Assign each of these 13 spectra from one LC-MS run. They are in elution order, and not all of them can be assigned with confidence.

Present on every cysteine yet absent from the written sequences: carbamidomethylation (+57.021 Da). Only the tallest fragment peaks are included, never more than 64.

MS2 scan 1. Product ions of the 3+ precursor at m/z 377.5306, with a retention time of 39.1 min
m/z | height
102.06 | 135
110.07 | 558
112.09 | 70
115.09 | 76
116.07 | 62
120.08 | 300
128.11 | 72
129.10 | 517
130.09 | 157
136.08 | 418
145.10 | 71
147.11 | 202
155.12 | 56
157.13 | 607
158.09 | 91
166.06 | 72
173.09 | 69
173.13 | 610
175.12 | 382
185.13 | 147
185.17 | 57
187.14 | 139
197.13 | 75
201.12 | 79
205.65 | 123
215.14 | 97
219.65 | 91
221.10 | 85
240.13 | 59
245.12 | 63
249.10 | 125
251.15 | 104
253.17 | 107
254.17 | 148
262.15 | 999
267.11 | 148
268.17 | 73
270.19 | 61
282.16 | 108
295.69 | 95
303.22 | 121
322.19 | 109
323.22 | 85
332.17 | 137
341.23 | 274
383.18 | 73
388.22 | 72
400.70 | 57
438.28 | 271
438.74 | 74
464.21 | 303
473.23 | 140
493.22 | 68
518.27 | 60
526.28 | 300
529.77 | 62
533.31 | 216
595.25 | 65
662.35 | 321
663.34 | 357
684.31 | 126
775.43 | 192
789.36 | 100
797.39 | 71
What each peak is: y(1) 175.12, y(2) 262.15, y(4) 464.21, y(5) 595.25, y(7) 789.36, y(8)++ 473.23, y(9)++ 529.77, b(2) 185.13, b(3) 341.23, b(4) 438.28, b(4)++ 219.65, y(1)-NH3 158.09, y(2)-NH3 245.12, b(3)-H2O 323.22, a(2) 157.13, imm R-NH3 112.09
Best match: ALRPPMSDSR at M+1
How sure: almost certain, 99%
Calculated monoisotopic mass: 1128.5710 Da; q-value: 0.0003; Precursor neutral mass: 1129.570 Da (M+1 peak)

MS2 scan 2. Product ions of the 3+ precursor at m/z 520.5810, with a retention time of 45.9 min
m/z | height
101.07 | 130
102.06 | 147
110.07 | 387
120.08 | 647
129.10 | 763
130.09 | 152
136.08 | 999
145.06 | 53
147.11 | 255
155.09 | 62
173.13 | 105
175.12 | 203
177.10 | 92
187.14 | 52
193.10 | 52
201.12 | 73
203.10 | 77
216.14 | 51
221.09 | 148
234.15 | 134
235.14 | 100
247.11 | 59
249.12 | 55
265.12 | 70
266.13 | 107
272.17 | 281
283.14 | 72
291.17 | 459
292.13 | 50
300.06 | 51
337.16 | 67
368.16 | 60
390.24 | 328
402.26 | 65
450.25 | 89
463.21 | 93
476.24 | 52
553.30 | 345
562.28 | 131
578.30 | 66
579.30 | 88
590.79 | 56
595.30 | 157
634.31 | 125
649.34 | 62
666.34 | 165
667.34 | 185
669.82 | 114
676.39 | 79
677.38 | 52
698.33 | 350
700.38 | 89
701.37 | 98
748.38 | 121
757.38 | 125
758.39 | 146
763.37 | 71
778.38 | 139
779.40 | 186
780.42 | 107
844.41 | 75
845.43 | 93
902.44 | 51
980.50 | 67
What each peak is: y(1) 175.12, y(3) 402.26, y(8)++ 476.24, y(10)++ 590.79, y(11)++ 634.31, y(12)++ 669.82, y(13)++ 698.33, b(2) 221.09, b(3) 292.13, a(2) 193.10, imm Q 101.07, imm E 102.06, imm F 120.08, imm Y 136.08
Best match: YGASTQFEASDARR at M+1
How sure: highly likely, 95%
Calculated monoisotopic mass: 1557.7172 Da; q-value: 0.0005; Precursor neutral mass: 1558.721 Da (M+1 peak)

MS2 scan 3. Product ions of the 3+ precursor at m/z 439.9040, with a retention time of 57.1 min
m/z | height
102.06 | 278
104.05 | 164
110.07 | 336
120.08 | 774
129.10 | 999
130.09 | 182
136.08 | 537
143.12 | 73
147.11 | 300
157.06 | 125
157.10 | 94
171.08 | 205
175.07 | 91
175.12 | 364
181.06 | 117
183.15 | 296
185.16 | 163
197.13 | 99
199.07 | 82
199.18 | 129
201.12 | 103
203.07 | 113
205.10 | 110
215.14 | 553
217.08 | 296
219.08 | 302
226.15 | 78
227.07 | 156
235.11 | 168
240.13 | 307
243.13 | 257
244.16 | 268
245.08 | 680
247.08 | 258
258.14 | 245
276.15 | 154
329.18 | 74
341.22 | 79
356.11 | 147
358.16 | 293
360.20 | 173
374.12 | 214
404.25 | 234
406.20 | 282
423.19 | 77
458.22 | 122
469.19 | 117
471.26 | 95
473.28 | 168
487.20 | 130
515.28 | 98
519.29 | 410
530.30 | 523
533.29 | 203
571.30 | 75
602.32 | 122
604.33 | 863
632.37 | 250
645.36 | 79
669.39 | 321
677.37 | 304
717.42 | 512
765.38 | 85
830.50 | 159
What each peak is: y(1) 147.11, y(2) 276.15, y(3) 404.25, y(4) 533.29, y(5) 604.33, y(6) 717.42, y(7) 830.50, b(2) 243.13, b(3) 358.16, b(4) 487.20, y(1)-H2O 129.10, y(1)-NH3 130.09, y(2)-H2O 258.14, y(4)-H2O 515.28, b(4)-H2O 469.19, a(2) 215.14, internal AEK 329.18, internal EDE-H2O 356.11, internal EDE 374.12, internal AEKE 458.22, imm E 102.06
Best match: LEDELLAEKEK at M+1
How sure: almost certain, 99%
Calculated monoisotopic mass: 1315.6871 Da; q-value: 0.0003; Precursor neutral mass: 1316.690 Da (M+1 peak)

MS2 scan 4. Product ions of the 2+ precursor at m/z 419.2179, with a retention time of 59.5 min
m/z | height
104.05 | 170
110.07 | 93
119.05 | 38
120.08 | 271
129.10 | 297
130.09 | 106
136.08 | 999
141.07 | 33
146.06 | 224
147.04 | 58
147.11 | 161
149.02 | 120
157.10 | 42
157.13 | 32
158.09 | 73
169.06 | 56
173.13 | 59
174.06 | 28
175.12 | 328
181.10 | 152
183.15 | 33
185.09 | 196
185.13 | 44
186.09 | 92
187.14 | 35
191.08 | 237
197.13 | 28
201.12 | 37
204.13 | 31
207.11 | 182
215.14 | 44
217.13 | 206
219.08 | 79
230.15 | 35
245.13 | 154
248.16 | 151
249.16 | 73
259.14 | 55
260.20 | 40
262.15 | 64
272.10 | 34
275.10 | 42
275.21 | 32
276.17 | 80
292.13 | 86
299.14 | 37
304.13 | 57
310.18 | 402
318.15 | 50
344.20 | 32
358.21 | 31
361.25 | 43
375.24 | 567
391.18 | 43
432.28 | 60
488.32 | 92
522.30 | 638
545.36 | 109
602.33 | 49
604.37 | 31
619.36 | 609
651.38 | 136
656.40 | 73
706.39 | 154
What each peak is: y(1) 175.12, y(2) 276.17, y(3) 375.24, y(4) 522.30, y(5) 619.36, y(5)++ 310.18, y(6) 706.39, b(2) 219.08, y(1)-NH3 158.09, y(2)-NH3 259.14, y(3)-NH3 358.21, y(5)-NH3 602.33, a(2) 191.08, internal SP-CO 157.10, internal VT-CO 173.13, internal SP 185.09, internal VT 201.12, internal PF-CO 217.13, internal PF 245.13, internal PFV 344.20, imm M 104.05, imm F 120.08
Best match: MSPFVTR
How sure: almost certain, 99%
Calculated monoisotopic mass: 836.4215 Da; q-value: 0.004; Precursor neutral mass: 836.421 Da

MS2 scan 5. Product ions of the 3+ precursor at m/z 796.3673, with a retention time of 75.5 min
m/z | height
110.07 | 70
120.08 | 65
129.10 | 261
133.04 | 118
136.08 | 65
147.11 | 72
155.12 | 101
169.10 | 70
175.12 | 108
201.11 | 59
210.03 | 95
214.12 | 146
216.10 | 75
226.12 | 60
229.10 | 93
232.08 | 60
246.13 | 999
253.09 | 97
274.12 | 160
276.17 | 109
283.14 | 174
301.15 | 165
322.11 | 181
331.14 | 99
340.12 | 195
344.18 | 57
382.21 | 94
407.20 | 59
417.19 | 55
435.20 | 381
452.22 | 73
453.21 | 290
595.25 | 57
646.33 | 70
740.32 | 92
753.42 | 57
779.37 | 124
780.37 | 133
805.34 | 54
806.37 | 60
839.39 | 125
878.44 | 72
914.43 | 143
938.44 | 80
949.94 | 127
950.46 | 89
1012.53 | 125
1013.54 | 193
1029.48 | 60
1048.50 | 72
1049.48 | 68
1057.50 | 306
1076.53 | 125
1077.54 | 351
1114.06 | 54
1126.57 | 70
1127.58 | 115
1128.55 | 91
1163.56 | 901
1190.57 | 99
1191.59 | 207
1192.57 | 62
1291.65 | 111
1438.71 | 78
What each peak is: -
Best match: unknown
Precursor neutral mass: 2386.080 Da

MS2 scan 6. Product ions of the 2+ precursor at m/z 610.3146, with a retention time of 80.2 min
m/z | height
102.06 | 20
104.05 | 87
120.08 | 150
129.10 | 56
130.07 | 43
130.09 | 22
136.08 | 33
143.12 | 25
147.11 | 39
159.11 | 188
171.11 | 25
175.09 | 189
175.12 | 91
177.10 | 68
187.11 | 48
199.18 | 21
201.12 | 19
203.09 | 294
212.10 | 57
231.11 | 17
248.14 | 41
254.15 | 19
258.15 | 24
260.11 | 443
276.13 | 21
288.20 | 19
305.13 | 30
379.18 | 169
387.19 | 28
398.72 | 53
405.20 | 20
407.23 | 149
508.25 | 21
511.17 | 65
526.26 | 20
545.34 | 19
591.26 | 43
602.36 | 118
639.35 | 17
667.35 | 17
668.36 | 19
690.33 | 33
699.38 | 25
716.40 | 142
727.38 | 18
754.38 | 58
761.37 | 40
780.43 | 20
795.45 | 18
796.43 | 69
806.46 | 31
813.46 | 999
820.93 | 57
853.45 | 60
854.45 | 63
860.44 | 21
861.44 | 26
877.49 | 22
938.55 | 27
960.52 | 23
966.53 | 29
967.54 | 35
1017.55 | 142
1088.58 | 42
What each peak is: -
Best match: unassigned
Precursor neutral mass: 1218.615 Da

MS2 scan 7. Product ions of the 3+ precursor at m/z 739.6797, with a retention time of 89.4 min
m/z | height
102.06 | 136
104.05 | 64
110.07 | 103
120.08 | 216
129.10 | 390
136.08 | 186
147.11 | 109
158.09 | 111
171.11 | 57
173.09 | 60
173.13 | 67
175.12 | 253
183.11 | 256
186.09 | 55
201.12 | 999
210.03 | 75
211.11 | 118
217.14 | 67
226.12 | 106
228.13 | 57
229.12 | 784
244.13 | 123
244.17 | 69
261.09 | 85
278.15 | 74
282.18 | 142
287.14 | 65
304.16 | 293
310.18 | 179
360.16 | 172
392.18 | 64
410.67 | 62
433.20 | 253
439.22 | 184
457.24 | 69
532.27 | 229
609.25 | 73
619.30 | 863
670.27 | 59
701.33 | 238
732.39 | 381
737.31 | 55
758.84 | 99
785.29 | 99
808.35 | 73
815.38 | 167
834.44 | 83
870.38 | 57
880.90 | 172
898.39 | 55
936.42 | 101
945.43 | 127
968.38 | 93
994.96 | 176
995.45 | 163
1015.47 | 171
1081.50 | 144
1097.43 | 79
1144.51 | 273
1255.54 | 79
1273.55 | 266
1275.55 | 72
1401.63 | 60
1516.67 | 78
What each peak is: y(1) 175.12, y(2) 304.16, y(3) 433.20, y(4) 532.27, y(5) 619.30, y(6) 732.39, y(9) 1015.47, y(10) 1144.51, y(11) 1273.55, y(12)++ 701.33, y(13) 1516.67, y(13)++ 758.84, y(14)++ 815.38, y(15)++ 880.90, y(16)++ 945.43, y(17)++ 994.96, b(2) 229.12, b(4) 457.24, y(1)-NH3 158.09, y(2)-NH3 287.14, y(11)-H2O 1255.54, y(16)-H2O++ 936.42, b(2)-H2O 211.11, b(3)-H2O 310.18, b(4)-H2O 439.22, a(1) 102.06, a(2) 201.12, internal DK 244.13, internal EM 261.09, internal VEM 360.16, imm M 104.05
Best match: EVVEMLDKEEN[Ammonia-loss]GELSVEER
How sure: more likely than not, 70%
Precursor neutral mass: 2216.017 Da

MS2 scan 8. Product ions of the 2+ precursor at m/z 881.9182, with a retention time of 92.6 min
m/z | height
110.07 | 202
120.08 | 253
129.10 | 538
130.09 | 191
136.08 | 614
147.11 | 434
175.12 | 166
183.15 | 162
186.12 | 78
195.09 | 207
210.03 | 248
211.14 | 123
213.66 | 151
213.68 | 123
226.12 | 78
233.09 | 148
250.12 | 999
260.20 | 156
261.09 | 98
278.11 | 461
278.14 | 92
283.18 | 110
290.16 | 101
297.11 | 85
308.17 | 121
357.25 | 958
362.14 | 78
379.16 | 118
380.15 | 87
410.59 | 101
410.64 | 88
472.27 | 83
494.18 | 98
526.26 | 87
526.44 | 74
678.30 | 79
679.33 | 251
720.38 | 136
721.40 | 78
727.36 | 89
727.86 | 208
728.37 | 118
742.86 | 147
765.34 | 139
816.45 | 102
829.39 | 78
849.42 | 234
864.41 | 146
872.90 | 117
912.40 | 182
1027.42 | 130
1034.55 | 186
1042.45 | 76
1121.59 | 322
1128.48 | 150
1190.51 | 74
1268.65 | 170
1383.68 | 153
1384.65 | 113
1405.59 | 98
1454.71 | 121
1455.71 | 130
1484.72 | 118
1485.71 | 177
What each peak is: y(1) 147.11, y(2) 260.20, y(3) 357.25, y(4) 472.27, y(6) 720.38, y(7) 849.42, y(9) 1034.55, y(10) 1121.59, y(11) 1268.65, y(12) 1383.68, y(13) 1484.72, y(13)++ 742.86, b(2) 278.11, b(3) 379.16, b(4) 494.18, b(9) 1042.45, b(12) 1405.59, y(1)-H2O 129.10, y(1)-NH3 130.09, b(2)-NH3 261.09, b(3)-NH3 362.14, a(2) 250.12, parent-NH3++ 872.90, internal PL-CO 183.15, internal GK 186.12, internal PL 211.14, imm F 120.08, imm Y 136.08
Best match: NYTDFSGKEFTDPLK at M+1
How sure: almost certain, 99%
Calculated monoisotopic mass: 1760.8257 Da; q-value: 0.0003; Precursor neutral mass: 1761.822 Da (M+1 peak)

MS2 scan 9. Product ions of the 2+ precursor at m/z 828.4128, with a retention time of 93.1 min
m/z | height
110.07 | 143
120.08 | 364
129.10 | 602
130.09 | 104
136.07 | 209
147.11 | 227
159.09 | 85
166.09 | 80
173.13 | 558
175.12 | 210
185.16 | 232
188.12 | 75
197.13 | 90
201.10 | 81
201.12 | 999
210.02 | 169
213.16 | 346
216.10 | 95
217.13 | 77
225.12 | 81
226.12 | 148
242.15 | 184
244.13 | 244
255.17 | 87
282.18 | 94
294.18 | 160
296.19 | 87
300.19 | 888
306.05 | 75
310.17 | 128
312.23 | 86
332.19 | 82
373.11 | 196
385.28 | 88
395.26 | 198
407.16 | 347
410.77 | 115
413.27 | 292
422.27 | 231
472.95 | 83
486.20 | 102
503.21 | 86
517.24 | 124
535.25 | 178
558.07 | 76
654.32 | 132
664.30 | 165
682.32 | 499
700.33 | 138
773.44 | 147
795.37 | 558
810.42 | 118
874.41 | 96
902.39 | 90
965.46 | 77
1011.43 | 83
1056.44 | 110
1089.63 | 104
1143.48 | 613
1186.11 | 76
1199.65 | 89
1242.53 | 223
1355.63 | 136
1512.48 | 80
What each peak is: y(1) 147.11, y(2) 310.17, y(6) 795.37, y(8) 1056.44, y(9) 1143.48, y(10) 1242.53, y(11) 1355.63, b(2) 201.12, b(3) 300.19, b(4) 413.27, y(1)-H2O 129.10, y(1)-NH3 130.09, b(3)-H2O 282.18, b(4)-H2O 395.26, a(2) 173.13, internal VL-CO 185.16, internal VL 213.16, internal VVL 312.23, internal PCD 373.11, internal PCDI 486.20, imm Y 136.07
Best match: TVVLVSCTPCDIYK at M+1
How sure: almost certain, 99%
Calculated monoisotopic mass: 1653.8106 Da; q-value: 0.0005; Precursor neutral mass: 1654.811 Da (M+1 peak)

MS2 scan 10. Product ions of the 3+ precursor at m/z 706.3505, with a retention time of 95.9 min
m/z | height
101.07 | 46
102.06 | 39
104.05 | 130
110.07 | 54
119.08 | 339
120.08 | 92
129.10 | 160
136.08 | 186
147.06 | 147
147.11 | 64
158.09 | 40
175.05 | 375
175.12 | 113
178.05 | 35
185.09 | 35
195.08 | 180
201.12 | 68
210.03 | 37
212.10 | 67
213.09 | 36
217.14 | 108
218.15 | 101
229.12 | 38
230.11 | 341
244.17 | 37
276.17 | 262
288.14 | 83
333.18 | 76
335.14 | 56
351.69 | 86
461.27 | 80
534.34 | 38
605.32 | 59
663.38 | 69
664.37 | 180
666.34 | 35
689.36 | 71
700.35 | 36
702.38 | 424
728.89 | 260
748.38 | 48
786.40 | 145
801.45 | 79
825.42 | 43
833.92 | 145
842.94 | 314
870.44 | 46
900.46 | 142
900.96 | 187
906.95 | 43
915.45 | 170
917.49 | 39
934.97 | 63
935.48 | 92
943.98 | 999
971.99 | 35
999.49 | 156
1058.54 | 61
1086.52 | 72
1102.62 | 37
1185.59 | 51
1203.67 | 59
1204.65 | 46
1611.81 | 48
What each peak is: y(1) 175.12, y(2) 276.17, y(5) 605.32, y(6) 702.38, y(6)++ 351.69, y(7) 801.45, y(9) 1058.54, y(11)++ 664.37, y(12)++ 728.89, y(13)++ 786.40, y(14)++ 842.94, y(15)++ 900.46, y(16)++ 943.98, b(2) 230.11, y(1)-NH3 158.09, y(16)-H2O++ 934.97, y(17)-NH3++ 999.49, b(2)-H2O 212.10, b(2)-NH3 213.09, internal PS 185.09, internal SI 201.12, internal DL 229.12, imm Q 101.07, imm E 102.06, y(15)++ isotope 900.96, y(16)-H2O++ isotope 935.48
Best match: TQSDLDELRQEVPSIETR at M+1
How sure: highly likely, 90%
Calculated monoisotopic mass: 2115.0444 Da; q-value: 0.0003; Precursor neutral mass: 2116.030 Da (M+1 peak)

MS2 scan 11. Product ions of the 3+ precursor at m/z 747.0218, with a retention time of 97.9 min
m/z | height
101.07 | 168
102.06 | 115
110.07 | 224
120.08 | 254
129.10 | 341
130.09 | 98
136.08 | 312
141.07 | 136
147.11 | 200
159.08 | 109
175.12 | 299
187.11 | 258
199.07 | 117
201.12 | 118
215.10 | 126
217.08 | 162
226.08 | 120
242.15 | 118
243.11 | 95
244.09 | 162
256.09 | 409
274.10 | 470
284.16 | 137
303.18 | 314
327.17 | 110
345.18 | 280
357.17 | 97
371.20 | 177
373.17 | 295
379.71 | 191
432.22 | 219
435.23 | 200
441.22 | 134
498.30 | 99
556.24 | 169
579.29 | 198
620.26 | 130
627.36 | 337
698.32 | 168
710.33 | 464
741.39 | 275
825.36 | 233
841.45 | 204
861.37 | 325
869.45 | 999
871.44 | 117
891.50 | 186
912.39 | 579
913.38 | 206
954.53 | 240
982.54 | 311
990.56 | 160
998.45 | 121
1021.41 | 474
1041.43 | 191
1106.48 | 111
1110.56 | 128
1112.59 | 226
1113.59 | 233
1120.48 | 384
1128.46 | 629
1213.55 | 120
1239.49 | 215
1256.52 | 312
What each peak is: y(1) 175.12, y(2) 303.18, y(3) 432.22, y(4) 579.29, y(5) 710.33, y(6) 825.36, y(7) 912.39, y(8) 1041.43, y(9) 1128.46, y(10) 1256.52, b(4) 498.30, b(6) 741.39, b(6)++ 371.20, b(7) 869.45, b(7)++ 435.23, b(8) 982.54, y(10)-NH3 1239.49, y(10)-NH3++ 620.26, a(7) 841.45, a(8) 954.53, internal SE-H2O 199.07, internal SE 217.08, internal EN-H2O 226.08, internal QL 242.15, internal NQ 243.11, internal EN 244.09, internal LEN 357.17, imm Q 101.07, imm E 102.06, imm F 120.08
Best match: IRDLENQLQSESDMFEQR at M+1
How sure: almost certain, 99%
Calculated monoisotopic mass: 2237.0383 Da; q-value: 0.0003; Precursor neutral mass: 2238.044 Da (M+1 peak)

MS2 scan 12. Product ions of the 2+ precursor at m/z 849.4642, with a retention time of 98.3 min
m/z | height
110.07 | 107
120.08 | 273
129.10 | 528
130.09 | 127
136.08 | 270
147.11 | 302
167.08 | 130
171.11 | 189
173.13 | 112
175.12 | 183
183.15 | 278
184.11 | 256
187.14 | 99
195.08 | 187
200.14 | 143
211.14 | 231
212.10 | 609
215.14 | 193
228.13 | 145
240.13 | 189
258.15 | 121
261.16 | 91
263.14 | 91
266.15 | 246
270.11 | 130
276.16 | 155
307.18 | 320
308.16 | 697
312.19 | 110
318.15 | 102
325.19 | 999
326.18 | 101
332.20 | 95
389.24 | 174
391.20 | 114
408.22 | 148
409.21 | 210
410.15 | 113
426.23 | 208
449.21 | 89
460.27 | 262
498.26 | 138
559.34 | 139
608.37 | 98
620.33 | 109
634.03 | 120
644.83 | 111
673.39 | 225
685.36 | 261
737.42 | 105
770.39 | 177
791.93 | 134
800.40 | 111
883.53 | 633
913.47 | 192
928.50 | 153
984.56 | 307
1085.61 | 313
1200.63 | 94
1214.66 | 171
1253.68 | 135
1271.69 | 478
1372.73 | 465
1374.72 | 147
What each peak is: y(1) 147.11, y(2) 276.16, y(3) 389.24, y(4) 460.27, y(5) 559.34, y(6) 673.39, y(8) 883.53, y(9) 984.56, y(10) 1085.61, y(11) 1214.66, y(12) 1271.69, y(13) 1372.73, y(15)++ 791.93, b(2) 212.10, b(3) 325.19, b(4) 426.23, y(1)-H2O 129.10, y(1)-NH3 130.09, y(2)-H2O 258.15, y(12)-H2O 1253.68, b(2)-NH3 195.08, b(3)-H2O 307.18, b(3)-NH3 308.16, b(4)-H2O 408.22, b(4)-NH3 409.21, a(2) 184.11, internal VA 171.11, internal PL-CO 183.15, internal LT-CO 187.14, internal IN-CO 200.14, internal PL 211.14, internal LT 215.14, internal IN 228.13, internal PLT 312.19, internal PINVAL 608.37
Best match: NPLTGETTPINVALEK at M+1
How sure: almost certain, 99%
Calculated monoisotopic mass: 1695.9043 Da; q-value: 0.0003; Precursor neutral mass: 1696.914 Da (M+1 peak)

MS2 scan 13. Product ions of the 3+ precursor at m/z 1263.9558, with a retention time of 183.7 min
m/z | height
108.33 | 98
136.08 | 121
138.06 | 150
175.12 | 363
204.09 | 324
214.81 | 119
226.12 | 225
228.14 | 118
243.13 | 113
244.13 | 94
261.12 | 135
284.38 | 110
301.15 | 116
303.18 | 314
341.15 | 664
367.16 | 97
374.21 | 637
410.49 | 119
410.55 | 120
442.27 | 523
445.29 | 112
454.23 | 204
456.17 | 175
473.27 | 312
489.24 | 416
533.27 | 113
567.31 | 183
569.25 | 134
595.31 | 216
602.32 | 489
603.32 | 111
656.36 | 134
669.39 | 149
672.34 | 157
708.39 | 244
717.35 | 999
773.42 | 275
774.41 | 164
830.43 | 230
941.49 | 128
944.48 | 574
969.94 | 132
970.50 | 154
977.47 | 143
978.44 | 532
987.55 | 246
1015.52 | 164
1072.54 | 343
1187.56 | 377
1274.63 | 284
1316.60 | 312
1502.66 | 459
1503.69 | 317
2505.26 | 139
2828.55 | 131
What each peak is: y(1) 175.12, y(2) 303.18, y(3) 374.21, y(4) 489.24, y(5) 602.32, y(6) 717.35, y(7) 830.43, y(8) 944.48, y(9) 1015.52, y(10) 1072.54, y(11) 1187.56, y(12) 1316.60, y(14) 1502.66, y(18)++ 978.44, b(9) 987.55, y(18)-NH3++ 969.94, b(6)-H2O 669.39, internal PQ 226.12, internal IE 243.13, internal PY 261.12, internal VSN 301.15, internal DPQ 341.15, internal PQDL 454.23, internal DPQD 456.17, internal PYLV 473.27, imm Y 136.08
Best match: TLPYLVSNVIELLDM[Oxidation]DPQDLGEEDGANIDLDAQR at M+2
How sure: highly likely, 90%
Calculated monoisotopic mass: 3786.8146 Da; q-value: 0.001; Precursor neutral mass: 3788.846 Da (M+2 peak)

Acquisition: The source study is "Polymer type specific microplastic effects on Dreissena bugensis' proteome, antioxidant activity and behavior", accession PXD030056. The sample was taken from Dreissena rostriformis bugensis. The peptides come from proteins digested with trypsin. Data were collected on Q Exactive HF-X.